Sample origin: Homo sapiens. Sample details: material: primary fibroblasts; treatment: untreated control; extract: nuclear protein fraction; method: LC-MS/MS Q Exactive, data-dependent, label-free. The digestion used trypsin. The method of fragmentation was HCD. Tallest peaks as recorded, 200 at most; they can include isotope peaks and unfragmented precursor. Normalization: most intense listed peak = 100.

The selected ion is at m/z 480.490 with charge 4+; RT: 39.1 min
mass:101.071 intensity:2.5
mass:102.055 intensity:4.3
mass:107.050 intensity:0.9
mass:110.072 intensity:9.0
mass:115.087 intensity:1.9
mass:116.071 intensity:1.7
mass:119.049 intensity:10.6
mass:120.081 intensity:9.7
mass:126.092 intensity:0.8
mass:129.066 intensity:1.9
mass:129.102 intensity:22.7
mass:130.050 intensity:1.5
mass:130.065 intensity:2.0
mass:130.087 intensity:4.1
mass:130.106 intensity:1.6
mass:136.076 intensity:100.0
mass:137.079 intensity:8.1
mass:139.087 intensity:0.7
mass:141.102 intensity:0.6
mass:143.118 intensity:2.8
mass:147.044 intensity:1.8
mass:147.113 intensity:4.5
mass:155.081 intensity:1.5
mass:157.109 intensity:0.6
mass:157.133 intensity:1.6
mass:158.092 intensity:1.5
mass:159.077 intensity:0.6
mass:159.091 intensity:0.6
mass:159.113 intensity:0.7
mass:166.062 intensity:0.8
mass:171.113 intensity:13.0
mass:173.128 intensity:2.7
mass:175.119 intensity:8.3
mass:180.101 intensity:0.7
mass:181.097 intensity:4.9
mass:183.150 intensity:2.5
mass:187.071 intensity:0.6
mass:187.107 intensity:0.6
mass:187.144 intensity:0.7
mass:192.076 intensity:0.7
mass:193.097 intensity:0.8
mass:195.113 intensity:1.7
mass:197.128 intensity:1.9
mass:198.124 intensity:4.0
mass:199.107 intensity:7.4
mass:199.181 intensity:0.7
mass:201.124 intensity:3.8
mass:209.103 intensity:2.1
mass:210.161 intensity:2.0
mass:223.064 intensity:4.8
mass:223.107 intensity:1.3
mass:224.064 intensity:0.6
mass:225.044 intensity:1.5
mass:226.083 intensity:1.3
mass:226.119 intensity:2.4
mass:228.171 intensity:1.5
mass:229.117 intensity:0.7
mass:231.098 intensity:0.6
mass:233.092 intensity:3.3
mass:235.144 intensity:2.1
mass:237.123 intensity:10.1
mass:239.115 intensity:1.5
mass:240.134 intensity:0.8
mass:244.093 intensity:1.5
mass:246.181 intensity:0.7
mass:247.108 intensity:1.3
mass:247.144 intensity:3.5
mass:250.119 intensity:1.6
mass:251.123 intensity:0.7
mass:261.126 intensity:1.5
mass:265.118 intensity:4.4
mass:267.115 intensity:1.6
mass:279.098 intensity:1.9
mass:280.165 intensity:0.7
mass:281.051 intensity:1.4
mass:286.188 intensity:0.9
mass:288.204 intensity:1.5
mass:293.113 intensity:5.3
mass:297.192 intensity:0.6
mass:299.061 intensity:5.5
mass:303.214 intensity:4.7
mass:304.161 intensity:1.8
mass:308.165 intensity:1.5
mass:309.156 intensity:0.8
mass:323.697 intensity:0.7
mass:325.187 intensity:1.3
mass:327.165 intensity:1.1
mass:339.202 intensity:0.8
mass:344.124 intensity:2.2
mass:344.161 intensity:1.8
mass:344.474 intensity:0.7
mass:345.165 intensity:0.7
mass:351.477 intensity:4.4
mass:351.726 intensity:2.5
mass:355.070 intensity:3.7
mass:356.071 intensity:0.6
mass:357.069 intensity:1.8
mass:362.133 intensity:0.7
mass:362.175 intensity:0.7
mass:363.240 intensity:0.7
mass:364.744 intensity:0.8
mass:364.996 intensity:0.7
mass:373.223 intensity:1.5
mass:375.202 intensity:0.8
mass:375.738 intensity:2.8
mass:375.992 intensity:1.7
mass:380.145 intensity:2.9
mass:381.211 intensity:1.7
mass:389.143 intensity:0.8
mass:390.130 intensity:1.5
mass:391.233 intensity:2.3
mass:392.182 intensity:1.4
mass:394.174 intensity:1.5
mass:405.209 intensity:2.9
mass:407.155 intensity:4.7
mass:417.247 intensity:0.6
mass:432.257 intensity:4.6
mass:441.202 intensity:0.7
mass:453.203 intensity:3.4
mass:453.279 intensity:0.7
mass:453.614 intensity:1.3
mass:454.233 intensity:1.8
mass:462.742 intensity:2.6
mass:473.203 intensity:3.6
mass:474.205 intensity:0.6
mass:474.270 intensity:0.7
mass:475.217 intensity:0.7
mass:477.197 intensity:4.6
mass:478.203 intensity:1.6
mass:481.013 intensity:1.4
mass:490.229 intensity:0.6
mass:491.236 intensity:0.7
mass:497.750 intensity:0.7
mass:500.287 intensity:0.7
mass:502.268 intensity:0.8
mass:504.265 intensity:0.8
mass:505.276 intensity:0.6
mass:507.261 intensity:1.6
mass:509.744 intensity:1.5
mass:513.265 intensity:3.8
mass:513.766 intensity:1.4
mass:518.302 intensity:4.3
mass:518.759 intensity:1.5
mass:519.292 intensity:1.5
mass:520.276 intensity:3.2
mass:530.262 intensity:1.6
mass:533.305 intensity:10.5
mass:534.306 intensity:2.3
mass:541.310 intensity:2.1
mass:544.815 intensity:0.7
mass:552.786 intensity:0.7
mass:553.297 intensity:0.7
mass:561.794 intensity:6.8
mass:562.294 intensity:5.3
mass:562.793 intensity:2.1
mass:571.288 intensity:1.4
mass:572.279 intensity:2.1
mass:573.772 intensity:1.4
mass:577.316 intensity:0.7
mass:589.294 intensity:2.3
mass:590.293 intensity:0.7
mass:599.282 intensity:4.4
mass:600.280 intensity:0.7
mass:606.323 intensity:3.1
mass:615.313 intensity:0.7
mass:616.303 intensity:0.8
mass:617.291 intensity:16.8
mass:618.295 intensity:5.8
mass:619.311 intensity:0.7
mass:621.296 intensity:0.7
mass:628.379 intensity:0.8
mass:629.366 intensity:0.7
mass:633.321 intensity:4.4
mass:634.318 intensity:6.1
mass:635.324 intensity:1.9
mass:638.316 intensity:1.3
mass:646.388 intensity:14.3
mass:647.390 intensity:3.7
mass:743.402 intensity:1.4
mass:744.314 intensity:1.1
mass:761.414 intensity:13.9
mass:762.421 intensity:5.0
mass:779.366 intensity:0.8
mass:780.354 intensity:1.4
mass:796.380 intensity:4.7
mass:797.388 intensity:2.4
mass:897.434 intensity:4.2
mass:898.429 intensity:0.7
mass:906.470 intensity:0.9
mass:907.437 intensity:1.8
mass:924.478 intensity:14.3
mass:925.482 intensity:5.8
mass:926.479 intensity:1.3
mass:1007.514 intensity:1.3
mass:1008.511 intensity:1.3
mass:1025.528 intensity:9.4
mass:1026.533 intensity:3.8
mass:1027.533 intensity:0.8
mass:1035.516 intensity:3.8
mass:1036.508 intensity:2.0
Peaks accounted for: 102.055 is imm E, 129.102 is y1-H2O, 130.087 is y1-NH3, 136.076 is imm Y, 137.079 is imm Y 13C, 147.113 is y1, 171.113 is int. PT-CO, 181.097 is int. PT-H2O, 199.107 is int. PT, 201.124 is int. DL-CO, 210.161 is b2-H2O, 226.083 is int. EN-H2O, 228.171 is b2, 229.117 is int. DL, 231.098 is int. TE, 237.123 is int. TY-CO, 244.093 is int. EN, 247.108 is int. TY-H2O, 265.118 is int. TY, 279.098 is int. YD, 286.188 is y2-NH3, 293.113 is int. YE, 303.214 is y2, 323.697 is y5^2, 362.133 is int. TYD-H2O, 363.240 is a3, 373.223 is b3-H2O, 380.145 is int. TYD, 381.211 is y6^2, 389.143 is int. YEN-H2O, 391.233 is b3, 392.182 is int. VYE, 407.155 is int. YEN, 432.257 is y3, 454.233 is y7-NH3^2, 462.742 is y7^2, 477.197 is int. PTYD, 478.203 is int. PTYD 13C, 502.268 is b4-H2O, 504.265 is y8-H2O^2, 513.265 is y8^2, 513.766 is y8^2 13C, 520.276 is b4, 533.305 is y4, 534.306 is y4 13C, 552.786 is y9-H2O^2, 561.794 is y9^2, 562.294 is y9^2 13C, 562.793 is y9^2 13C2, 606.323 is a5, 616.303 is b5-H2O, 617.291 is b5-NH3, 618.295 is b5-NH3 13C, 628.379 is y5-H2O, 629.366 is y5-NH3, 634.318 is b5, 635.324 is b5 13C, 646.388 is y5, 647.390 is y5 13C, 743.402 is y6-H2O, 761.414 is y6, 762.421 is y6 13C, 779.366 is b6-H2O, 780.354 is b6-NH3, 906.470 is y7-H2O, 924.478 is y7, 925.482 is y7 13C, 926.479 is y7 13C2, 1007.514 is y8-H2O, 1008.511 is y8-H2O 13C, 1025.528 is y8, 1026.533 is y8 13C, 1027.533 is y8 13C2
Top candidate: KVYENYPTYDLTERK
Certainty: fairly high
Mods: none
Backbone bonds with an ion: 13 of 14
Taxon: Homo sapiens
Residues whose order the peaks leave open: K1-V2